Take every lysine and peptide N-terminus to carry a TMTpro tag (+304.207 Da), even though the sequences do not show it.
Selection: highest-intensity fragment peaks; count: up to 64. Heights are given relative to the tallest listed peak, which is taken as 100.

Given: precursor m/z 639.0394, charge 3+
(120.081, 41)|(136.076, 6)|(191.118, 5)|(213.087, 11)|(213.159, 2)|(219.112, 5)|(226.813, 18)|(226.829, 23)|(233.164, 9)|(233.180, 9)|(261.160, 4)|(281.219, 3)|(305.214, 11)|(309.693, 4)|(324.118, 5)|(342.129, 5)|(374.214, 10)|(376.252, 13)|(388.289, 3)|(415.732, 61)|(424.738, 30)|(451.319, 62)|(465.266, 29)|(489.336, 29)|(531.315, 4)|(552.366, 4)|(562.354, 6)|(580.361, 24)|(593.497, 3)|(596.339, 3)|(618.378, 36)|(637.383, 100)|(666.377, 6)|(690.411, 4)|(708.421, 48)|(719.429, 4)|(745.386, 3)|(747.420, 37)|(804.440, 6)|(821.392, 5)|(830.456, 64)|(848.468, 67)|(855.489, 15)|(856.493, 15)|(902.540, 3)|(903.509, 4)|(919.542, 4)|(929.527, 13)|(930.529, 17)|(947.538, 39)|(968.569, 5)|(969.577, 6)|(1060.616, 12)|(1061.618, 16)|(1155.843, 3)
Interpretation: ALEETVLFAGQ[Deamidated]K
Probability correct: 99%
Mods: deamidation on Q11 | Elemental formula: C75[13C]14H145N15[15N]4O26 | Cleavages seen: 11 of 11 | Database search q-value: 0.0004 | Measured neutral mass: 1914.096 Da | Order taken from the database: none
Fragment ions:
imm. F 120.081
internal-FA-CO 191.118
internal-VL 213.159
internal-FA 219.112
internal-LF-CO 233.164
internal-LF 261.160
whole tag 305.214
b1 376.252
y1 451.319
b2 489.336
y2-H2O 562.354
y2 580.361
b3 618.378
y3 637.383
y4-H2O 690.411
y4 708.421
a4 719.429
b4 747.420
b5-H2O 830.456
b5 848.468
y5 855.489
y5 iso1 856.493
a6 919.542
b6-H2O 929.527
b6 947.538
y6 968.569
b7 1060.616

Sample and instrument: Enzymatic digestion was performed using trypsin. Data acquired on Orbitrap Fusion Lumos.